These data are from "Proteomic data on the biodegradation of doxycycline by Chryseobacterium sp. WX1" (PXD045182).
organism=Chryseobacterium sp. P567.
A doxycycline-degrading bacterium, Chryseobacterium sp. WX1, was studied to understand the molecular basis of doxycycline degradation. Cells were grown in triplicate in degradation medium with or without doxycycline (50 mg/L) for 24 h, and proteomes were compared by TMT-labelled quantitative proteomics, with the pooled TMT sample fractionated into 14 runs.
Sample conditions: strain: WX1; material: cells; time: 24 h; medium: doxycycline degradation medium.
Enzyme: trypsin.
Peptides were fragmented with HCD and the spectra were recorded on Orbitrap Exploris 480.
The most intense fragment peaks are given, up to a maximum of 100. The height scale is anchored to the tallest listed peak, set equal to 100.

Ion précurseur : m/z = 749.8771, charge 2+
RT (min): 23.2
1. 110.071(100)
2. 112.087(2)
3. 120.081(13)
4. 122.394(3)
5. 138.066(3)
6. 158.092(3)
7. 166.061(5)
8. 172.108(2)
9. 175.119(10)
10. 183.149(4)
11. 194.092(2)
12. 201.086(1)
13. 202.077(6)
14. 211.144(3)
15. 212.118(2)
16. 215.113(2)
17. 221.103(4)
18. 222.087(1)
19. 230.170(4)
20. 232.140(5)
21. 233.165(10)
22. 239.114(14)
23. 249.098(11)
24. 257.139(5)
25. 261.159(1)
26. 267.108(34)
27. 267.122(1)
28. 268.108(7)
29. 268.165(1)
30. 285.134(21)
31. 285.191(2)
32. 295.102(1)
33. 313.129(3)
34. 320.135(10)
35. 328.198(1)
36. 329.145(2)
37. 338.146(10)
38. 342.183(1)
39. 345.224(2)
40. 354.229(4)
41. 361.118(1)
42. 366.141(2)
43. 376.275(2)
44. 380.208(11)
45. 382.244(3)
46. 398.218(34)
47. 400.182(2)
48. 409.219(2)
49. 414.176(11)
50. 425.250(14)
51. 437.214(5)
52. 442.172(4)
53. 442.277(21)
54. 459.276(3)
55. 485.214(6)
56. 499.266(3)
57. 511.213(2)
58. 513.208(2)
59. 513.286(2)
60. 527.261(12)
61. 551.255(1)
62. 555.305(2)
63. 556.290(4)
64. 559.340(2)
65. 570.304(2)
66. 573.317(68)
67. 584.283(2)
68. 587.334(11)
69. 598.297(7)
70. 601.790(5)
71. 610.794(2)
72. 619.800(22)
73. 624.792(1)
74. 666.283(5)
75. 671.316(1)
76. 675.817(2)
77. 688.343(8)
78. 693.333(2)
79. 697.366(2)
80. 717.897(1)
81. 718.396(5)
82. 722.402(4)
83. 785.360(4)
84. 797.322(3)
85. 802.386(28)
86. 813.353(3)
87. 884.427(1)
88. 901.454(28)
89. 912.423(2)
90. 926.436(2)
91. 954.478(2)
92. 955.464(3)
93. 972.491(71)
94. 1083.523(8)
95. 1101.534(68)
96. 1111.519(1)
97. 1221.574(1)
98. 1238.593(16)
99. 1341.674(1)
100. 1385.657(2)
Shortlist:
  IFHEAVNDMPLGR (99%)
Elemental formula: C66H103N19O19S
Error: -0.1 ppm
Bond coverage: 12 of 12
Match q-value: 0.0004
Neutral mass: 1497.740 Da
Order taken from the database: none
Fragment matches: 175.119 -> y1; 232.140 -> y2; 345.224 -> y3; 442.277 -> y4; 573.317 -> y5; 688.343 -> y6; 802.386 -> y7; 901.454 -> y8; 972.491 -> y9; 1101.534 -> y10; 1238.593 -> y11; 619.800 -> y11²⁺; 1385.657 -> y12; 693.333 -> y12²⁺; 261.159 -> b2; 398.218 -> b3; 527.261 -> b4; 598.297 -> b5; 697.366 -> b6; 926.436 -> b8; 158.092 -> y1-NH3; 215.113 -> y2-NH3; 328.198 -> y3-NH3; 425.250 -> y4-NH3; 556.290 -> y5-NH3; 671.316 -> y6-NH3; 785.360 -> y7-NH3; 884.427 -> y8-NH3; 954.478 -> y9-H2O; 955.464 -> y9-NH3; 1083.523 -> y10-H2O; 1221.574 -> y11-NH3; 610.794 -> y11-H2O²⁺; 380.208 -> b3-H2O; 233.165 -> a2; 499.266 -> a4; 570.304 -> a5; 183.149 -> int PL-CO; 201.086 -> int EA; 211.144 -> int PL; 239.114 -> int HE-CO; 249.098 -> int HE-H2O; 257.139 -> int FH-CO; 267.108 -> int HE; 268.165 -> int PLG; 285.134 -> int FH; 320.135 -> int HEA-H2O; 329.145 -> int VND; 338.146 -> int HEA; 342.183 -> int MPL; 361.118 -> int NDM; 400.182 -> int AVND; 414.176 -> int FHE; 437.214 -> int HEAV; 485.214 -> int FHEA; 110.071 -> Imm-H; 112.087 -> Imm-R-NH3; 120.081 -> Imm-F